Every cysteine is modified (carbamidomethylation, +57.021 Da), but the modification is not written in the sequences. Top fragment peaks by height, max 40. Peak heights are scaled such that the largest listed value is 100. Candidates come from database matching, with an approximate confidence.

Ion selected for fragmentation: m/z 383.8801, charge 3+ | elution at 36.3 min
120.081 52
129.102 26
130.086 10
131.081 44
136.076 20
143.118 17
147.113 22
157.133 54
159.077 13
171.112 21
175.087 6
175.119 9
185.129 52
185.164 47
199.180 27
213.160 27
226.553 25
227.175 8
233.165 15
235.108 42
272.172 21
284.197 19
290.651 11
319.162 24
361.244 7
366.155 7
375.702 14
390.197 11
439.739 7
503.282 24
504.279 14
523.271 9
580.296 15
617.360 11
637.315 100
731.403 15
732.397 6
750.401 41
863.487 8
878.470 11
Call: SALFNLKNDK
Assignment confidence: 98%
Close rivals: nothing close
Modifications: none
Precursor error: -0.4 ppm
Explained intensity: 25%
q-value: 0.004
Order not fixed by the main ion series: S1-A2, K7-D9
Assignments: 147.113 = y1, 504.279 = y4, 617.360 = y5, 731.403 = y6, 878.470 = y7, 439.739 = y7^2, 159.077 = b2, 129.102 = y1-H2O, 130.086 = y1-NH3, 131.081 = a2, 120.081 = Imm-F

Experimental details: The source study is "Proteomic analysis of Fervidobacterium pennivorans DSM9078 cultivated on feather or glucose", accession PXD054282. The sample is from Fervidobacterium pennivorans DSM 9078. Protein cleavage by trypsin. Run on Orbitrap Exploris 480.